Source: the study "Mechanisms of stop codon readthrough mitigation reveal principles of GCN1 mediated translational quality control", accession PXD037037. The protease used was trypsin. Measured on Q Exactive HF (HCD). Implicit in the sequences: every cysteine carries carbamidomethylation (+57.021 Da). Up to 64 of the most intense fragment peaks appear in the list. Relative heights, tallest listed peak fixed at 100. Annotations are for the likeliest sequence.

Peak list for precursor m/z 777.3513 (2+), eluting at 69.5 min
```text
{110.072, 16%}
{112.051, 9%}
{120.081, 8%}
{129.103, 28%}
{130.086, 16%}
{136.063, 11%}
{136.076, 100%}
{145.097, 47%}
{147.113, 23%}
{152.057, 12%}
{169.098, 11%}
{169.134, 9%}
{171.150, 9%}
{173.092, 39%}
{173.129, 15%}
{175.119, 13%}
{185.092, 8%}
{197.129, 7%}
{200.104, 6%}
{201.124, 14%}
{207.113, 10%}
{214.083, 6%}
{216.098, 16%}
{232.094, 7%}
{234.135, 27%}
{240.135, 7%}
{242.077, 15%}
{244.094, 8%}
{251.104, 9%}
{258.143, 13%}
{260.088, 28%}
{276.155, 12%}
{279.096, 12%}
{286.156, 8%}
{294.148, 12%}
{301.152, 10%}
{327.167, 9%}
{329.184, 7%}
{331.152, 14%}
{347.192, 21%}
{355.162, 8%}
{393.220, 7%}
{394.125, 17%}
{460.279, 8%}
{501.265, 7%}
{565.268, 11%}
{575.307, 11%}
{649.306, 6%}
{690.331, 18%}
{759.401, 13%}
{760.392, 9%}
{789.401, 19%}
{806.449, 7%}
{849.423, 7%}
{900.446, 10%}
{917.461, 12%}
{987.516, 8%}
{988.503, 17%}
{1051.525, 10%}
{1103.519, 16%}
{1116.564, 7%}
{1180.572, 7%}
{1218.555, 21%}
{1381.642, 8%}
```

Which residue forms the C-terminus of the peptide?
K, that is, lysine.

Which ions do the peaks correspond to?
147.113 = y1, 276.155 = y2, 347.192 = y3, 460.279 = y4, 575.307 = y5, 690.331 = y6, 789.401 = y7, 917.461 = y8, 988.503 = y9, 1103.519 = y10, 1218.555 = y11, 173.092 = b2, 129.103 = y1-18, 130.086 = y1-17, 258.143 = y2-18, 329.184 = y3-18, 900.446 = y8-17, 145.097 = a2, 200.104 = AQ internal, 251.104 = YD-28 internal, 279.096 = YD internal, 394.125 = YDD internal, 136.076 = Y immonium

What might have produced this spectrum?
TAYDDAQVDDIAEK, probability 99%